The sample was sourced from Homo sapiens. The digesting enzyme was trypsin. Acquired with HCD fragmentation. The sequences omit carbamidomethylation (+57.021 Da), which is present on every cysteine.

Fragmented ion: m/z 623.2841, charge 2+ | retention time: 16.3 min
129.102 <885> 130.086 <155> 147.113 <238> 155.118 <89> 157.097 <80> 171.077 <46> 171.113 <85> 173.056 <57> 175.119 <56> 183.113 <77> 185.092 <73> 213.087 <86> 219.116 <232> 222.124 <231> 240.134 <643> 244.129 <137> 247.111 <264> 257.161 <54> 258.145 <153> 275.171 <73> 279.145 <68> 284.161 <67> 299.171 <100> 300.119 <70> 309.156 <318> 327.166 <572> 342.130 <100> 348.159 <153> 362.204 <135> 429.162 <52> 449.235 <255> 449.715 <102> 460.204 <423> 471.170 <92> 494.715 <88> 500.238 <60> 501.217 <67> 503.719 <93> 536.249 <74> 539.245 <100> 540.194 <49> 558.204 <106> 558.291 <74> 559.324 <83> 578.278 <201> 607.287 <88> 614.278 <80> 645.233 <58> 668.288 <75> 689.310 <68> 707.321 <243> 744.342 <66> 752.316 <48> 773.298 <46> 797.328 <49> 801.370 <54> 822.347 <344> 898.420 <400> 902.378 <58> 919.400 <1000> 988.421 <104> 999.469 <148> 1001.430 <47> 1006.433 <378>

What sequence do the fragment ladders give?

The 2+ precursor ion, m/z 623.2841, has neutral mass 1244.554 Da.

For the y series, read from the C-terminus and start from water plus a proton (19.018):
y1 147.113: +128.095 = K
y2 275.171: +128.058 = Q
y3 362.204: +87.033 = S
y4 449.235: +87.031 = S
y5 578.278: +129.043 = E
y6 707.321: +129.043 = E
y7 822.347: +115.026 = D
y8 919.400: +97.053 = P
y9 1006.433: +87.033 = S
From the end of the y ladder to the whole peptide (MH+): 239.13 = a gap that this step does not resolve

From a start of one proton (1.007), the b ions read from the N-terminal end:
b(n) 240.134: +239.127 = a gap that this step does not resolve
b(n) 327.166: +87.032 = S
b(n) 539.245: +212.079 = possibly D + P (order not shown)
b(n) 668.288: +129.043 = E
b(n) 797.328: +129.040 = E

These singly charged ions give only part of the sequence: {239.127}SPDEESSQK.

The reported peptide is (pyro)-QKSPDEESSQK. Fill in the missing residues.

239.127 Da is (pyro)-QK, whose residues add up to 239.127.
Total: 1244.552 Da calculated, 1244.554 Da from the precursor.

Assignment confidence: almost certain
Ions assigned: 129.102: y1-H2O | 130.086: y1-NH3 | 147.113: y1 | 157.097: int SP-CO | 185.092: int SP | 213.087: int PD | 222.124: b2-H2O | 240.134: b2 | 257.161: y2-H2O | 258.145: y2-NH3 | 275.171: y2 | 299.171: a3 | 300.119: int SPD | 309.156: b3-H2O | 327.166: b3 | 342.130: int PDE | 362.204: y3 | 429.162: int SPDE | 449.235: y4 | 460.204: y8^2 | 471.170: int PDEE | 494.715: y9-H2O^2 | 503.719: y9^2 | 539.245: b5 | 558.204: int PDEES | 578.278: y5 | 614.278: parent-H2O^2 | 645.233: int PDEESS | 668.288: b6 | 689.310: y6-H2O | 707.321: y6 | 797.328: b7 | 822.347: y7 | 902.378: y8-NH3 | 919.400: y8 | 988.421: y9-H2O | 1006.433: y9